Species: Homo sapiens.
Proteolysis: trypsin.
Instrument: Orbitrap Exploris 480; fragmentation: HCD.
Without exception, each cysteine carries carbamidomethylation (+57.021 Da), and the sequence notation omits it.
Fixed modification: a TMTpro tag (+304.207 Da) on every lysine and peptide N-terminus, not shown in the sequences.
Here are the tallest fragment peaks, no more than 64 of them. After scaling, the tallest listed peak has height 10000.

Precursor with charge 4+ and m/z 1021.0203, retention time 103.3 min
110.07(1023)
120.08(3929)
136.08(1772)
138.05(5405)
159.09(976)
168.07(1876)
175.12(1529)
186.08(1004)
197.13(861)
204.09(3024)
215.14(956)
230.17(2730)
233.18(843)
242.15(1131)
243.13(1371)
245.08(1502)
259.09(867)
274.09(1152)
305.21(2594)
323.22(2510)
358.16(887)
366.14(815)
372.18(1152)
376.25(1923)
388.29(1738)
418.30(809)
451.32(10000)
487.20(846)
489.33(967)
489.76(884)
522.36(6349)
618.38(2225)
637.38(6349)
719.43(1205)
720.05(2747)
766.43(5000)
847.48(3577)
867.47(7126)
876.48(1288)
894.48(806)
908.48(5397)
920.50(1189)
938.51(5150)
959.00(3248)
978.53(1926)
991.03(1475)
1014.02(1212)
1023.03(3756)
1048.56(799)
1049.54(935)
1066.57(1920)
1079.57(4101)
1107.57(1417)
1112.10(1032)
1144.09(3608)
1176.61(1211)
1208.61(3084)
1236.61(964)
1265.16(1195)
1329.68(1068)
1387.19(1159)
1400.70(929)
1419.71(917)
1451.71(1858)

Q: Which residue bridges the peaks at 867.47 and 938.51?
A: A gap of 71.04 fits alanine (A), residue mass 71.04.

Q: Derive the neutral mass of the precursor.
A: From (m/z − 1.00728) × 4 we get 4080.052 Da.

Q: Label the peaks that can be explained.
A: 451.32: y1 +K, 522.36: y2 +A, 637.38: y3 +D, 766.43: y4 +E, 867.47: y5 +T, 938.51: y6 +A, 1066.57: y7 +Q, 376.25: b1 +A, 489.33: b2 +L, 618.38: b3 +E, 719.43: b4 +T, 847.48: b5 +Q, 978.53: b6 +M, 1107.57: b7 +E, 1236.61: b8 +E, 908.48: b10(2+) +M(ox)K, 959.00: b11(2+) +T, 1023.03: b12(2+) +Q, 1079.57: b13(2+) +L, 1144.09: b14(2+) +E, 1208.61: b15(2+) +E, 1265.16: b16(2+) +L, 1329.68: b17(2+) +E, 1387.19: b18(2+) +D, 1451.71: b19(2+) +E, 920.50: y6-H2O, 1048.56: y7-H2O, 1049.54: y7-NH3, 1014.02: b12-H2O(2+), 215.14: LE-CO internal, 242.15: QL internal, 243.13: LE internal, 245.08: ED internal, 259.09: EE internal, 358.16: LED internal, 372.18: LEE internal, 487.20: ELED internal, 305.21: whole tag

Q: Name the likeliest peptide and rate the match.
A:
* ALETQMEEM(ox)KTQLEELEDELQATEDAK (99%)

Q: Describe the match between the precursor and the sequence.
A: The calculated m/z equals 1021.0220; accordingly, the error equals -1.6 ppm.